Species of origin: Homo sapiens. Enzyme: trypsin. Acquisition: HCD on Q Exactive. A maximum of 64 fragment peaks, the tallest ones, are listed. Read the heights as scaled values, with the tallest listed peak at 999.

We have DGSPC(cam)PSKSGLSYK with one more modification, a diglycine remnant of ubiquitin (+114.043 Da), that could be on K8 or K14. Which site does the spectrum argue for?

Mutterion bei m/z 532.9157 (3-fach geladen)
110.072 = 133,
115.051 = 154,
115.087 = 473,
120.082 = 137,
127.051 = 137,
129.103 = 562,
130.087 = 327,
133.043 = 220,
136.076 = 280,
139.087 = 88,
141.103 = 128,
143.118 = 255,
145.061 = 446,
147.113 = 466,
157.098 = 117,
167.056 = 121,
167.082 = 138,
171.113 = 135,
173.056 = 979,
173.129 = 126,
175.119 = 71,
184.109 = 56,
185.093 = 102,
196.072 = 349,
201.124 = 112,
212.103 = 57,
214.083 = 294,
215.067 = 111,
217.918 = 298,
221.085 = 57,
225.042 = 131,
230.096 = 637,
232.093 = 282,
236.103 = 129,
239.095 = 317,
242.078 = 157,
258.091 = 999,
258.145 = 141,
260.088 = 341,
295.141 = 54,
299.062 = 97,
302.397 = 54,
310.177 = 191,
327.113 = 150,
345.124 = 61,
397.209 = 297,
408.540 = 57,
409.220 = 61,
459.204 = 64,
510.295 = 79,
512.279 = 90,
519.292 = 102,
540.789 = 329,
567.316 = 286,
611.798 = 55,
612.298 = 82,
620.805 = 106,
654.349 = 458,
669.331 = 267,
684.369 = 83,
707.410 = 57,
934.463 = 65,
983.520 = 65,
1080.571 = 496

Judged by y1+ at 147.113, y3+ at 397.209 and y6+ at 654.349, the fit is to K8 and not to K14. Answer: K8 (DGSPC(cam)PSK(gg)SGLSYK).

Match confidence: firm
Interpreted peaks:
- y1-H2O+, 129.103
- y1-NH3+, 130.087
- imm(C(cam)), 133.043
- imm(Y), 136.076
- int. GL-CO, 143.118
- a2+, 145.061
- y1+, 147.113
- int. SP-CO, 157.098
- int. SP-H2O, 167.082
- int. GL, 171.113
- b2+, 173.056
- int. LS-CO, 173.129
- int. SP, 185.093
- int. LS, 201.124
- int. PC(cam)-CO, 230.096
- a3+, 232.093
- b3-H2O+, 242.078
- int. PC(cam), 258.091
- int. SGL, 258.145
- b3+, 260.088
- y2+, 310.177
- int. SPC(cam)-H2O, 327.113
- int. SPC(cam), 345.124
- y3+, 397.209
- y4+, 510.295
- y9++, 540.789
- y5+, 567.316
- y10-H2O++, 611.798
- y10-NH3++, 612.298
- y10++, 620.805
- y6+, 654.349
- y11++, 669.331
- int. PSK(gg)SGL, 684.369
- y8+, 983.520
- y9+, 1080.571